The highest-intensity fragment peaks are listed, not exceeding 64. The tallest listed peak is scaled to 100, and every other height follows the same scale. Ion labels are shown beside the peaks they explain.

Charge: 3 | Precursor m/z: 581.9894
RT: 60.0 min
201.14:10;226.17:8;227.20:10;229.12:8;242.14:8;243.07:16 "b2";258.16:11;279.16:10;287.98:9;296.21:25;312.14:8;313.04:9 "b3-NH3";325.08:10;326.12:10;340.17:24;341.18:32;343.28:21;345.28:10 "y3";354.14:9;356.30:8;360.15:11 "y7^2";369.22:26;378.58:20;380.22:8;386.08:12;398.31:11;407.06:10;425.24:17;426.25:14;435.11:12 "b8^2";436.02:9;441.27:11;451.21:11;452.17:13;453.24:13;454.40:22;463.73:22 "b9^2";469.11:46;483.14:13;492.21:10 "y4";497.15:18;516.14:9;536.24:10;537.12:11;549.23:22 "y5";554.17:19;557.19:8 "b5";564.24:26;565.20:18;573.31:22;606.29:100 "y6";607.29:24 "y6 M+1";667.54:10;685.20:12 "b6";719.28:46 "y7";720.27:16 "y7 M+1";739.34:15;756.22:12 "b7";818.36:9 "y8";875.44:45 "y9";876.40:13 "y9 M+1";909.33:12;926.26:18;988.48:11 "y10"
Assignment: QNSLNQALGVLGGFGLR (confidence 0.99)
Error: +2.1 ppm; Bond coverage: 11 of 16; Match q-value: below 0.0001; Protein match: Phage integrase (zpaO, S5DPV4); Organism: Bacillus subtilis; Observed mass: 1742.946 Da; Order not fixed by the main ion series: Q1-N2, S3-N5, G15-R17

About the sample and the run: Origin (species): Bacillus subtilis subsp. subtilis NCIB 3610 = ATCC 6051 = DSM 10. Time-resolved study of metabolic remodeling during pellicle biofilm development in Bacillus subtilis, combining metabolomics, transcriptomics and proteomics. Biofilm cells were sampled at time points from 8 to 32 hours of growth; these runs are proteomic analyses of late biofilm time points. Sample conditions: strain: NCIB 3610; material: pellicle biofilm cells; time: 32 h. The peptides result from digestion with trypsin. Fragmentation type: HCD. The fragment scans are low resolution (about ±0.5 m/z).